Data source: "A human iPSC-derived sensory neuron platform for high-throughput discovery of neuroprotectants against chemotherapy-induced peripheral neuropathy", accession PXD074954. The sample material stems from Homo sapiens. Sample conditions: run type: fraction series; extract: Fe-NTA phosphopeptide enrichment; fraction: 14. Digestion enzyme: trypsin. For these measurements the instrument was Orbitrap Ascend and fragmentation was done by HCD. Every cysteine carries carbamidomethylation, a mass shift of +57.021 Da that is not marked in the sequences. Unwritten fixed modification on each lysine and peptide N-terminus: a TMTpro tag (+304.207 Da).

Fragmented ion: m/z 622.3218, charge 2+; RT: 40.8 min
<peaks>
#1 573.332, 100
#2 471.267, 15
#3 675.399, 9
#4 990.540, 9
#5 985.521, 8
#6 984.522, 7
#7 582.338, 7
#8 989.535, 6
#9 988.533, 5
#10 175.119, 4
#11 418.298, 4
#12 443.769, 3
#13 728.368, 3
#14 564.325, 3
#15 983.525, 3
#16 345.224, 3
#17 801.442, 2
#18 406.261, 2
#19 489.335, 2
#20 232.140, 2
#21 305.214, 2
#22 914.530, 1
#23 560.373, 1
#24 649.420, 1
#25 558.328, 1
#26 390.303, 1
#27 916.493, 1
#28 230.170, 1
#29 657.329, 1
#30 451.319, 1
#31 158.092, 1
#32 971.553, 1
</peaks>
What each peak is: y1-NH3 (158.092) | y1 (175.119) | y2 (232.140) | tag ion (305.214) | y3 (345.224) | a1 (390.303) | b1 (418.298) | y5-H3PO4 (471.267) | b2 (489.335) | b3 (560.373) | precursor-H3PO4++ (573.332) | y7-H3PO4 (657.329) | b4 (675.399) | y8-H3PO4 (728.368) | b6-H3PO4 (801.442) | b7-H3PO4 (914.530) | b8-H3PO4 (971.553)
First choice: LAADGS[Phospho]LGR
Match probability: 99%
Monoisotopic mass: 1242.6294 Da | Precursor mass error: -0.3 ppm | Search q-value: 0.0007